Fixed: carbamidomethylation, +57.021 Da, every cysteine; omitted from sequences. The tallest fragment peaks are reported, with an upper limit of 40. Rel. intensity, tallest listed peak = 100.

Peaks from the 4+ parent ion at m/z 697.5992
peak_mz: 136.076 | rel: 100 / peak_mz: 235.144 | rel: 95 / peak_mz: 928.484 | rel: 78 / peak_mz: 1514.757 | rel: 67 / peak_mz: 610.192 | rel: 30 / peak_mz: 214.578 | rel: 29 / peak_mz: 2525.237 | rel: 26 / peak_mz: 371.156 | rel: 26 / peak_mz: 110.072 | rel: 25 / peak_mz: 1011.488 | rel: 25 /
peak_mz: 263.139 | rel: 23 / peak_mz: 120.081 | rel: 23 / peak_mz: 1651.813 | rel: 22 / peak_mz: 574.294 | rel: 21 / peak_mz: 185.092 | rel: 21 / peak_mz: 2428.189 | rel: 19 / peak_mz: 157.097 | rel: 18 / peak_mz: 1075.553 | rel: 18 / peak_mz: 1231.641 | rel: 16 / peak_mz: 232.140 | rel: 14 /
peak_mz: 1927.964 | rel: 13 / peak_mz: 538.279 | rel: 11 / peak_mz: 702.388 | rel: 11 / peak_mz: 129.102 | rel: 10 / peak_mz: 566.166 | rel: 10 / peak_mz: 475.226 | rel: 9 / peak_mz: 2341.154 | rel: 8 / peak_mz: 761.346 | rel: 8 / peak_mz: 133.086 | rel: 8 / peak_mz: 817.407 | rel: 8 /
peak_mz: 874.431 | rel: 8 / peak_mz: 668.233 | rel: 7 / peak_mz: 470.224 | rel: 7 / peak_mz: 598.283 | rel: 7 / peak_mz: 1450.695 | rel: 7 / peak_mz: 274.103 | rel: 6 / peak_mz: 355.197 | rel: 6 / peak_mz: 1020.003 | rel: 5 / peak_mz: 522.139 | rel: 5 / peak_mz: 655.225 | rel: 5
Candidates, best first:
  VYPSGEVQYLHPADGVFPEKVNEGR	0.99
Modifications: none; Chemical formula: C126H187N33O39; Organism: Synechocystis sp.; Neutral mass: 2786.368 Da; Residues the ladder does not order: V1-Y2, G5-Q8, Y9-L10, P12-D14, G15-V16, P18-E19, N22-E23, G24-R25
Labelled peaks: 110.07 imm H; 120.08 imm F; 129.10 GV-28 internal; 136.08 imm Y; 157.10 GV internal; 185.09 PS internal; 232.14 y2; 235.14 a2; 263.14 b2; 274.10 SGE internal; 355.20 PEK internal; 371.16 PSGE internal; 470.22 PSGEV internal; 475.23 y4; 538.28 y9^2+; 574.29 y5; 598.28 PSGEVQ internal; 702.39 y6; 817.41 y15-18^2+; 928.48 y8; 1020.00 y18-17^2+; 1075.55 y9; 1231.64 y11; 1514.76 y14; 1651.81 y15; 1927.96 y17; 2341.15 y21; 2428.19 y22; 2525.24 y23

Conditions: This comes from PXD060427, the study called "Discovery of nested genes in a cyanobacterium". Material from Synechocystis sp. PCC 6803 was analysed. Experimental condition: strain: PCC 6803; material: cells; genotype: wild type with plasmid pVZ322S expressing Slr1079-3xFLAG; treatment: bait: Slr1079-3xFLAG; time: 24 h after rhamnose induction; medium: CD medium (high-density cultivation); extract: anti-FLAG co-immunoprecipitation eluate. The peptides come from proteins digested with trypsin. The spectra were recorded on Q Exactive HF. Charge deconvolution was applied to those fragments whose charge was readable.